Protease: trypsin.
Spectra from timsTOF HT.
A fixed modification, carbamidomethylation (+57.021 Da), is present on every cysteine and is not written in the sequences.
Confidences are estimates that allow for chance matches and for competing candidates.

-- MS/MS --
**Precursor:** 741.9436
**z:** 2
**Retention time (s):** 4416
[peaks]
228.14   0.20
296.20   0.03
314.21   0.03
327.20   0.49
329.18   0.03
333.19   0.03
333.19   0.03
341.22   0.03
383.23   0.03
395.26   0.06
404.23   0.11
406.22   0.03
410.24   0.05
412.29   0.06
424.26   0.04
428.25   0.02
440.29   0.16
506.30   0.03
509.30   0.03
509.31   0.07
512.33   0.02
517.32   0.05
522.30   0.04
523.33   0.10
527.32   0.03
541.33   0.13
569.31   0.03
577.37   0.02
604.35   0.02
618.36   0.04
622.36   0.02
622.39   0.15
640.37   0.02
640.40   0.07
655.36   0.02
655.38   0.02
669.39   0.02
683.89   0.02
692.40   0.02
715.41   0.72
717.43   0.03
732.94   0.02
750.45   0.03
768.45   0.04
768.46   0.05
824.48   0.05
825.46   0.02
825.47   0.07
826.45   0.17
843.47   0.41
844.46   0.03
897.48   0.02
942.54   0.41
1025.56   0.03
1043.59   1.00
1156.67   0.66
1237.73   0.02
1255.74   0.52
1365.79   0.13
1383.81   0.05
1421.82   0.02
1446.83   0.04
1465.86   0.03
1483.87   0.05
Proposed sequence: VQVITVQPTIAWK, 99%
Elemental formula: C70H115N17O18
Calculated mass: 1481.8606 Da
Explained intensity: 86%
Backbone bonds with an ion: 11 of 12
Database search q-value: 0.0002
Measured neutral mass: 1481.873 Da
Order not fixed by the main ion series: W12-K13
Peak labels: 1043.59 = y9, 715.41 = y6, 1156.67 = y10, 1255.74 = y11, 327.20 = b3, 843.47 = y7, 942.54 = y8, 228.14 = b2, 826.45 = y7-17, 440.29 = b4, 622.39 = b6-18, 541.33 = b5, 1365.79 = y12-18, 404.23 = y3, 523.33 = b5-18, 640.40 = b6, 412.29 = a4, 1383.81 = y12, 517.32 = y4, 768.46 = b7, 618.36 = y5, 522.30 = y9(2+), 383.23 = int. PTIA, 750.45 = b7-18, 314.21 = int. VIT, 329.18 = int. TVQ, 333.19 = y2, 296.20 = int. VIT-18, 341.22 = int. QVI, 569.31 = int. PTIAW, 692.40 = y12(2+), 732.94 = precursor-18(2+), 683.89 = y12-17(2+), 1237.73 = y11-18, 825.46 = y7-18